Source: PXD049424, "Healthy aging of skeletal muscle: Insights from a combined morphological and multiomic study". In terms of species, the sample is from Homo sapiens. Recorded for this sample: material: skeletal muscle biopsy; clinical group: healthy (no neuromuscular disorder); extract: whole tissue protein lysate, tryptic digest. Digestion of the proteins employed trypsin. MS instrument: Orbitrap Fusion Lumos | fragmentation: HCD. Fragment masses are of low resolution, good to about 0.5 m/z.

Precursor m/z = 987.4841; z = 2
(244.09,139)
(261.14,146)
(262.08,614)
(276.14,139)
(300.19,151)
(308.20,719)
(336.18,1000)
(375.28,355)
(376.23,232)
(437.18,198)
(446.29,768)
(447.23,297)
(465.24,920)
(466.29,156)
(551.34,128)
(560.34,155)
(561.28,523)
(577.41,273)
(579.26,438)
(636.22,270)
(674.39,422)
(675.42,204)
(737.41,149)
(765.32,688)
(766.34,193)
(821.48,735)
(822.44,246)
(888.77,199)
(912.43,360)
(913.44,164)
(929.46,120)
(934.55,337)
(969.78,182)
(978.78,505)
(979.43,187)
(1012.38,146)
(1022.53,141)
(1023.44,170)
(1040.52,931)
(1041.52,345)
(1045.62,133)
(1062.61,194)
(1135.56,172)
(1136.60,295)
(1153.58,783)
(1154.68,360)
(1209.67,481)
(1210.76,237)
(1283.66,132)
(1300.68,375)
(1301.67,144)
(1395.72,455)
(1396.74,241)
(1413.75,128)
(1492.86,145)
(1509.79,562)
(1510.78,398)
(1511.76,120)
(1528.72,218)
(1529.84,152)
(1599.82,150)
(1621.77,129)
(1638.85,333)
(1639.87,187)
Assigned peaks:
ion	m/z
y2	262.08
y3	375.28
y4	446.29
y5	561.28
y6	674.39
y7	821.48
y8	934.55
y9	1062.61
y10	1209.67
y12	1395.72
y13	1509.79
y14	1638.85
y15^2	888.77
b3	336.18
b4	465.24
b5	579.26
b6	636.22
b7	765.32
b8	912.43
b9	1040.52
b10	1153.58
b10^2	577.41
b11	1300.68
b12	1413.75
b13	1528.72
b14	1599.82
y2-H2O	244.09
y9-NH3	1045.62
y13-NH3	1492.86
y14-NH3	1621.77
b9-H2O	1022.53
b9-NH3	1023.44
b10-H2O	1135.56
b10-NH3	1136.60
b11-NH3	1283.66
a3	308.20
a4	437.18
a5	551.34
a7	737.41
p-H2O^2	978.78
b4+i	466.29
y6+i	675.42
b7+i	766.34
y7+i	822.44
b8+i	913.44
b9+i	1041.52
b10+i	1154.68
y10+i	1210.76
b11+i	1301.67
y12+i	1396.74
y13+i	1510.78
b13+i	1529.84
y14+i	1639.87
Candidates, best first:
* (+27.99)-IGHENGEFQIFLDALDK | probable
PTMs: formylation on the N-terminus | Chemical formula: C89H132N22O29 | Precursor mass error: +0.3 ppm | Intensity explained: 91% | Bonds covered: 14 of 16 | From protein: Carbonic anhydrase 3 (CA3, P07451) | Location: 149-165 | Protein's organism: Homo sapiens | Measured neutral mass: 1972.954 Da